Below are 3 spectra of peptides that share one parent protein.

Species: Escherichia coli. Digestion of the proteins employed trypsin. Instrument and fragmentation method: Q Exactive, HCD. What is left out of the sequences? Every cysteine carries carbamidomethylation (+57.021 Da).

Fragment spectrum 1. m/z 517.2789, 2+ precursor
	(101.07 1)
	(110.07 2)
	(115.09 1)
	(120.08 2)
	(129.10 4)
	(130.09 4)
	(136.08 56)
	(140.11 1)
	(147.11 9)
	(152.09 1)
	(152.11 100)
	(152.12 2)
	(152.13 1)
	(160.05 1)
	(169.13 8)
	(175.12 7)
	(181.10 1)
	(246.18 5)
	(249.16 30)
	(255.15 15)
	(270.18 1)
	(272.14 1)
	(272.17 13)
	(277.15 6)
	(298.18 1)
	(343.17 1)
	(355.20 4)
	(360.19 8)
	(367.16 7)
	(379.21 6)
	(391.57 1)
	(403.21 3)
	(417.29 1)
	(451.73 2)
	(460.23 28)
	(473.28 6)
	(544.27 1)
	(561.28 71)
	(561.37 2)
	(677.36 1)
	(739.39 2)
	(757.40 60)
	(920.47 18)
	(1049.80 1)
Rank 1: IYK[Crotonyl]TGMPR - firm, 99%
Assignments: y1 (175.12), y2 (272.17), y3 (403.21), y4 (460.23), y5 (561.28), y6 (757.40), y6²⁺ (379.21), y7 (920.47), b2 (277.15), b3 (473.28), y2-NH3 (255.15), y5-H2O²⁺ (272.14), y6-H2O (739.39), y7-H2O²⁺ (451.73), a2 (249.16), int. K[Crotonyl]T-CO (270.18), int. K[Crotonyl]T (298.18), int. K[Crotonyl]TG (355.20), int. YK[Crotonyl] (360.19), Imm-Y (136.08)

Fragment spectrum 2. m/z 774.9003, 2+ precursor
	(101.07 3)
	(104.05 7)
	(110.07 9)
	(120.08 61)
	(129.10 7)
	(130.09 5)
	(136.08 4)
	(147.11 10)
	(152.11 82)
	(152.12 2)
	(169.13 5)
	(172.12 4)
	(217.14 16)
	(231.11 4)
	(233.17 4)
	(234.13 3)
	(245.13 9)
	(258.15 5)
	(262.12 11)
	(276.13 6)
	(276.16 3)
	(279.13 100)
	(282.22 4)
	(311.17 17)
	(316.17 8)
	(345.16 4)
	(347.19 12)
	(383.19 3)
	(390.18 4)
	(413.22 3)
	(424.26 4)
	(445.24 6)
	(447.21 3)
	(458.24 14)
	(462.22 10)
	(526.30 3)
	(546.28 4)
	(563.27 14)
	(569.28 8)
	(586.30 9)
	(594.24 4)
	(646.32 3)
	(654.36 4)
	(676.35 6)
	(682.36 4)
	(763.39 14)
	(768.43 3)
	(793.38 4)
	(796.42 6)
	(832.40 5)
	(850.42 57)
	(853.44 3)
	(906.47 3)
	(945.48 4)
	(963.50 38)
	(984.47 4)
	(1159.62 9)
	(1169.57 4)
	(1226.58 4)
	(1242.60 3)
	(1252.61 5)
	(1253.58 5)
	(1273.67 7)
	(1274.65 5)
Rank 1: GAFNK[Crotonyl]LSSLTDAEK - firm, 99%
Assignments: y1 (147.11), y2 (276.16), y3 (347.19), y4 (462.22), y5 (563.27), y6 (676.35), y7 (763.39), y8 (850.42), y9 (963.50), y10 (1159.62), b4 (390.18), b5 (586.30), y1-H2O (129.10), y1-NH3 (130.09), y2-H2O (258.15), y8-H2O (832.40), b5-NH3 (569.28), b6-NH3 (682.36), a2 (101.07), int. FN-CO (234.13), int. FN (262.12), int. NK[Crotonyl] (311.17), int. NK[Crotonyl]L (424.26), int. FNK[Crotonyl] (458.24), Imm-F (120.08)

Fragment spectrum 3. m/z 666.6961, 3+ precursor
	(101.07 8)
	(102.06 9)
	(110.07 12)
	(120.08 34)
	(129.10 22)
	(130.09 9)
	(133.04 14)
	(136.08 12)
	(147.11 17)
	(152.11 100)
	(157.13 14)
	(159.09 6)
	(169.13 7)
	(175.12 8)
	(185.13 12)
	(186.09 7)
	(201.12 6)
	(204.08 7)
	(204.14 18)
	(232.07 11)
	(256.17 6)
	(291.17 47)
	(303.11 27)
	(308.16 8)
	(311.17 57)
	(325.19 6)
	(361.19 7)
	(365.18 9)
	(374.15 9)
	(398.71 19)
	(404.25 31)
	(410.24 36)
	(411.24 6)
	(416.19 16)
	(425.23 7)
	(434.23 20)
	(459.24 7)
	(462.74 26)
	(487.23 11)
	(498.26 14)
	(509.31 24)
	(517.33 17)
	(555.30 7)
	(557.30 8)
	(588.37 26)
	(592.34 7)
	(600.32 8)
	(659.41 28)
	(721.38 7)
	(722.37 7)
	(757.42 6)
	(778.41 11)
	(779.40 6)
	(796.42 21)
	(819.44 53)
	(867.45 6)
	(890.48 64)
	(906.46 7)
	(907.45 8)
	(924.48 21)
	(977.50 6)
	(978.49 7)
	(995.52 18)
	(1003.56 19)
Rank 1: NK[Crotonyl]VVTEGAGALACAALLSGK - firm, 99%
Assignments: y1 (147.11), y2 (204.14), y3 (291.17), y4 (404.25), y5 (517.33), y6 (588.37), y7 (659.41), y8 (819.44), y9 (890.48), y10 (1003.56), b2 (311.17), b3 (410.24), b4 (509.31), b7 (796.42), b7²⁺ (398.71), b8 (867.45), b8²⁺ (434.23), b9 (924.48), b9²⁺ (462.74), b10 (995.52), b10²⁺ (498.26), y1-H2O (129.10), y1-NH3 (130.09), y12-H2O²⁺ (557.30), b5-H2O (592.34), b6-H2O (721.38), b6-NH3 (722.37), b6-H2O²⁺ (361.19), b7-H2O (778.41), b7-NH3 (779.40), b8-H2O²⁺ (425.23), b9-H2O (906.46), b9-NH3 (907.45), b10-H2O (977.50), b10-NH3 (978.49), int. AL-CO (157.13), int. AL (185.13), int. GAG (186.09), int. VT (201.12), int. AC-CO (204.08), int. AC (232.07), int. ALA (256.17), int. ACA (303.11), int. ACAA (374.15), int. ALAC (416.19), Imm-E (102.06), Imm-C(cam) (133.04)

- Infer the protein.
  L-threonine dehydratase catabolic TdcB (tdcB, P0AGF8).

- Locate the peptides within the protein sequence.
  IYKTGMPR (25-32), GAFNKLSSLTDAEK (61-74), NKVVTEGAGALACAALLSGK (277-296).

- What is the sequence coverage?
  Sequence coverage is 13% (42 of 329 residues).